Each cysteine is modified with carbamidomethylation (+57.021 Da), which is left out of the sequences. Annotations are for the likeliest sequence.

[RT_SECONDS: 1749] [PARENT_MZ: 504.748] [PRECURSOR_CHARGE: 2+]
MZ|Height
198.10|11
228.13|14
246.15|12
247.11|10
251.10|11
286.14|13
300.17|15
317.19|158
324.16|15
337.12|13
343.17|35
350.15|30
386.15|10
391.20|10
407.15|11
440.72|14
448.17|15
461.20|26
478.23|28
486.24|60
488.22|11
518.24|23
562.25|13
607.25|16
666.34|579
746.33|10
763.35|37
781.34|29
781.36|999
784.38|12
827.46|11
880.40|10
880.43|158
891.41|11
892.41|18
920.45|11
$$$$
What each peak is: b3 (228.13), y2 (246.15), AVD internal (286.14), y3-NH3 (300.17), y3 (317.19), b4 (343.17), YW internal (350.15), y7++ (440.72), y4-NH3 (486.24), b5-H2O (488.22), y5 (666.34), b7 (763.35), y6 (781.36), y7 (880.43)
Interpretation: GAVDYWAAR
Certainty: 99%
Modifications: none | Formula: C46H65N13O13 | Share of listed intensity explained: 87% | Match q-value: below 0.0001 | From protein: Large ribosomal subunit protein uL16 (rplP, B8H4E1) | Organism: Caulobacter vibrioides

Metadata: The specimen is from Caulobacter vibrioides NA1000. The protein sample was treated with trypsin for digestion. Spectra were acquired on timsTOF Pro.